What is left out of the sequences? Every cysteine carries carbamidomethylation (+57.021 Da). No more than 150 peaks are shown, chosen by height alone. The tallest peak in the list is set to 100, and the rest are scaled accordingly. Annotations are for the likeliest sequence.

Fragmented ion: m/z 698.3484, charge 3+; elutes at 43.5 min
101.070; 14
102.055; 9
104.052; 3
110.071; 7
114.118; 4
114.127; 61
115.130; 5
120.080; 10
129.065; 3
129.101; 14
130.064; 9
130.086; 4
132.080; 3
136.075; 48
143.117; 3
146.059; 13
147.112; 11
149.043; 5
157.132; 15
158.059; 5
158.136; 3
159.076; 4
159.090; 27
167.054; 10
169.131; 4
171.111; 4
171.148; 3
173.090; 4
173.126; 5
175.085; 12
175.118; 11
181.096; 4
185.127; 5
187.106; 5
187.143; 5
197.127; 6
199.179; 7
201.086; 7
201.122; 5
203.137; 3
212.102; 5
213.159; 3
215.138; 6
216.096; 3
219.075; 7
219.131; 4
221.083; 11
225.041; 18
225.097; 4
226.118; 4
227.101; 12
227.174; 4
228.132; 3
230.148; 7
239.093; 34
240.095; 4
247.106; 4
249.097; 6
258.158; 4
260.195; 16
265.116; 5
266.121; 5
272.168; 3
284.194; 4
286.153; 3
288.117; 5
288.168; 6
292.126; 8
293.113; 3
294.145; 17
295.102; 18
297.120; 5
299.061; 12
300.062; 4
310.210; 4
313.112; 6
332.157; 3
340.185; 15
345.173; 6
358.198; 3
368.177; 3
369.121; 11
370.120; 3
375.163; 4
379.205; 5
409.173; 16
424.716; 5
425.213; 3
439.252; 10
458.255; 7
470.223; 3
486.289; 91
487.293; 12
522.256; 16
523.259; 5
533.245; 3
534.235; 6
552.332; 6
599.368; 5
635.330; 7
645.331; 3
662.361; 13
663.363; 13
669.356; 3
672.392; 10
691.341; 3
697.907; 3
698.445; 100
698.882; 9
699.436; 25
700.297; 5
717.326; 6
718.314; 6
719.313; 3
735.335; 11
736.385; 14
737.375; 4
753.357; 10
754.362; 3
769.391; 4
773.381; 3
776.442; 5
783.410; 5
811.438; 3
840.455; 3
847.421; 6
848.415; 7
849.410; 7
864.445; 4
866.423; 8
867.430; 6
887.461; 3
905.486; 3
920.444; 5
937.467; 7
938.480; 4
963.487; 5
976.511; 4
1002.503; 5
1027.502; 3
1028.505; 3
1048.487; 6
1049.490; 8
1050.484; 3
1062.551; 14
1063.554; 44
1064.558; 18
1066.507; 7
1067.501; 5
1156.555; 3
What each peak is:
136.075,Y immonium
294.145,y2
409.173,y3
522.256,y4
736.385,y6
101.070,a1
129.101,y1-H2O
147.112,y1
735.335,b7-H2O
753.357,b7
672.392,y6-CH4SO
102.055,E immonium
1049.490,b10-NH3
866.423,b8
1066.507,b10
848.415,b8-H2O
110.071,H immonium
458.255,y4-CH4SO
230.148,y2-CH4SO
937.467,b9
849.410,b8-H2O 13C
635.330,y5
345.173,y3-CH4SO
867.430,b8 13C
847.421,y7-NH3
249.097,b2-NH3
1048.487,b10-H2O
424.716,b8-H2O 2+
523.259,y4 13C
920.444,b9-NH3
266.121,b2
379.205,b3
130.086,y1-NH3
864.445,y7
1028.505,y8 13C
1050.484,b10-NH3 13C
368.177,b7-H2O 2+
533.245,b5-H2O
1027.502,y8
754.362,b7 13C
425.213,b8-H2O 2+ 13C
104.052,M immonium
1156.555,y9
Peptide: QHIGDTTLAEYQTIIDM[+15.9949]K (prob. 99%)
Mods: oxidation on M17 | Formula: C90H145N23O32S | Calculated mass: 2092.0147 Da | Error: +4.2 ppm | Intensity explained: 26% | Bonds covered: 13 of 17 | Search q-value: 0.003 | Precursor neutral mass: 2092.023 Da

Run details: Protein cleavage by trypsin. Source instrument: Q Exactive HF-X.